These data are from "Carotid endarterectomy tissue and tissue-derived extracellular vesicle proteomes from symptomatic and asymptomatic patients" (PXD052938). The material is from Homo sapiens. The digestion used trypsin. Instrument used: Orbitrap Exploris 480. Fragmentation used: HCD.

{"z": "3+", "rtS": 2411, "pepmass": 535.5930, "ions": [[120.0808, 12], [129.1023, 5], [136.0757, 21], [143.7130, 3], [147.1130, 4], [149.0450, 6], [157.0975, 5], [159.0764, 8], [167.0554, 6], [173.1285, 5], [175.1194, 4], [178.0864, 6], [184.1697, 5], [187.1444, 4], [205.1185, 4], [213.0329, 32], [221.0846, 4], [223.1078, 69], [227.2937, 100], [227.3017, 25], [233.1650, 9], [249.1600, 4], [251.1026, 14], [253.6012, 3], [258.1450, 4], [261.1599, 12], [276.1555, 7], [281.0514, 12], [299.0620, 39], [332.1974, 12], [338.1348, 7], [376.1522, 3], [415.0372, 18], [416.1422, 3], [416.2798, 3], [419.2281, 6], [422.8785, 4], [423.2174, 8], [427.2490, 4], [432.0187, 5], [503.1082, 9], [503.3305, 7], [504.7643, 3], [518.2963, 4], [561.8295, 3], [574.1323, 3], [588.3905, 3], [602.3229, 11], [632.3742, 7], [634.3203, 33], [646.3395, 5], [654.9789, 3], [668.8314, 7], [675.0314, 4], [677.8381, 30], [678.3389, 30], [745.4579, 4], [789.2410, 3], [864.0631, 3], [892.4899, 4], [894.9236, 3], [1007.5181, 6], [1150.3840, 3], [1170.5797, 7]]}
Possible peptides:
1. SYSPYDM[Oxidation]LESIRK (confidence 0.99)
Monoisotopic mass: 1603.7552 Da | Precursor error: +1.2 ppm | Order not fixed by the main ion series: S1-Y2, S10-R12
Fragment ions: 129.10 y1-H2O, 136.08 immonium Y, 147.11 y1, 223.11 a2, 251.10 b2, 338.13 b3, 376.15 PYD internal, 423.22 y10³⁺, 503.33 y4, 602.32 y10-CH4SO²⁺, 632.37 y5, 634.32 y10²⁺, 668.83 y11-H2O²⁺, 677.84 y11²⁺, 678.34 y11²⁺ M+1, 745.46 y6, 892.49 y7, 1007.52 y8, 1170.58 y9